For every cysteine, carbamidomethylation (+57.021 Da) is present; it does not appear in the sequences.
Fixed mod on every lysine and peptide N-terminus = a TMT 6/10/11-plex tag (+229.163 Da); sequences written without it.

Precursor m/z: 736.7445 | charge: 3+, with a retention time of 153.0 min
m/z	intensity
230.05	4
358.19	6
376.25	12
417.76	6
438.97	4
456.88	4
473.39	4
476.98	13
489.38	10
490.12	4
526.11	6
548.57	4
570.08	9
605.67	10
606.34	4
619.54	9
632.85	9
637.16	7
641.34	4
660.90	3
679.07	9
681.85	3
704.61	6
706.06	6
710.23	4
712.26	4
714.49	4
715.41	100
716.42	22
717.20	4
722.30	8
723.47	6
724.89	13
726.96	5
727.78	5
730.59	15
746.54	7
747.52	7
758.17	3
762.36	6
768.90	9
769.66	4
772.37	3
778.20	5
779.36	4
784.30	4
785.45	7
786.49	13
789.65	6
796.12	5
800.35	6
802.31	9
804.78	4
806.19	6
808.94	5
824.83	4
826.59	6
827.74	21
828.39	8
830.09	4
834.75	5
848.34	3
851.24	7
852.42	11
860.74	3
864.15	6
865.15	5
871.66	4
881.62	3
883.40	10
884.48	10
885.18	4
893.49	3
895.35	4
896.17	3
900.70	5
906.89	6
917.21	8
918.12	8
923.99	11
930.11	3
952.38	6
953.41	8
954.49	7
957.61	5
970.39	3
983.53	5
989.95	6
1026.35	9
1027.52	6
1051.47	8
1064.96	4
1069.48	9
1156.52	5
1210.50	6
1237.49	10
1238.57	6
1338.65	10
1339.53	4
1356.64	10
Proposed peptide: FMEFVSVSVTHPELK
Confidence: confident, 99%
Elemental formula: C97[13C]8H164N20[15N]2O27S
Explained intensity: 36%
Bonds covered: 10 of 14
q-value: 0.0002
From protein: Endoplasmic reticulum aminopeptidase 1 (ERAP1, Q9NZ08)
Position in protein: 381-395
Taxon: Homo sapiens
Order not fixed by the main ion series: F1-E3, V9-T10, P12-E13
Peak annotations:
y1 376.25
y2 489.38
y4 715.41
y5 852.42
y12(2+) 786.49
b4 784.30
b5 883.40
b6 970.39
b7 1069.48
b8 1156.52
b10 1356.64
b10(2+) 679.07
b7-H2O 1051.47
b10-H2O 1338.65
b9-H2O(2+) or y9(2+) 619.54
y6 or b6-NH3 953.41
prec-H2O(3+) 730.59
y4 M+1 716.42
b10-H2O M+1 1339.53

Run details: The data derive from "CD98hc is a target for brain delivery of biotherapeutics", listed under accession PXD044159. The biological source of the sample is Homo sapiens. Digest: trypsin. Instrument: Orbitrap Fusion, CID. Fragment m/z values are accurate only to about 0.5.